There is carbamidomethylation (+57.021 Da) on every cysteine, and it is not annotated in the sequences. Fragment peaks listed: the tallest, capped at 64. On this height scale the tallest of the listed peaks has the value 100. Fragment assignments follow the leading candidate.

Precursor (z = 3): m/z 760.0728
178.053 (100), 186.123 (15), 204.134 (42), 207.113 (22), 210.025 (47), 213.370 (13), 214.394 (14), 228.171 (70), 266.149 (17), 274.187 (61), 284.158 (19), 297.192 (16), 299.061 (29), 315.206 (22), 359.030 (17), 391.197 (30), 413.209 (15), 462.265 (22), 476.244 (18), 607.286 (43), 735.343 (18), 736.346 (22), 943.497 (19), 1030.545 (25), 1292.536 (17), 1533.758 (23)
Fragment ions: 228.171 = b2, 204.134 = y2, 1030.545 = y9, 1533.758 = y13, 462.265 = b4, 315.206 = b3, 284.158 = internal PSV, 943.497 = y8, 266.149 = internal PSV-18, 297.192 = b3-18, 186.123 = y2-18
Proposed sequence: VKSFPSVFELNSPSRWNVGK (probable)
Molecular formula: C105H160N28O29; Precursor mass error: +2.6 ppm; Cleavages seen: 7 of 19

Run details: Species in the dataset: Leishmania tarentolae and Trypanosoma cruzi cruzi. Cleavage enzyme: trypsin. The data come from Q Exactive.